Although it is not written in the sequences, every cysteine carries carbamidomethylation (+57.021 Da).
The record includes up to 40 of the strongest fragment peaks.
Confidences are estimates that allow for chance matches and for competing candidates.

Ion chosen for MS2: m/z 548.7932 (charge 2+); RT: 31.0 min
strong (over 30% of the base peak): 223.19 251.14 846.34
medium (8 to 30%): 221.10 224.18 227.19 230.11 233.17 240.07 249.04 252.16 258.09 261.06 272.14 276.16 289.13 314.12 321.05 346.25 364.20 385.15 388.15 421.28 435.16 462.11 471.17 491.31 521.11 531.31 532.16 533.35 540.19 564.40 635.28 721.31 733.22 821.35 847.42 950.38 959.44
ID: HLLAEAWEK
Reliability: 0.99
Elemental formula: C51H77N13O14 | Theoretical neutral mass: 1095.5713 Da | Share of listed intensity explained: 67% | Cleavages seen: 8 of 8 | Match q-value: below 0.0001 | Species: Bacillus subtilis
Identified fragments: b2 at 251.14; a2 at 223.19; y7 at 846.34; b3-H2O at 346.25; b6 at 635.28; y2-H2O or y4-H2O 2+ at 258.09; y7 iso1 at 847.42; y8 at 959.44; y4 at 533.35; y2 at 276.16; y6 at 733.22; y3 at 462.11; b2-H2O at 233.17; b7 at 821.35; b3 at 364.20; b5 at 564.40; b4 at 435.16; b8 at 950.38

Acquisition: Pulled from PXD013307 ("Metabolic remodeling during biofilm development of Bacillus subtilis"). Sampled organism(s): Bacillus subtilis subsp. subtilis NCIB 3610 = ATCC 6051 = DSM 10. Digest: trypsin. MS/MS fragmentation: HCD. Low-resolution MS/MS; allow 0.5 m/z on fragment masses.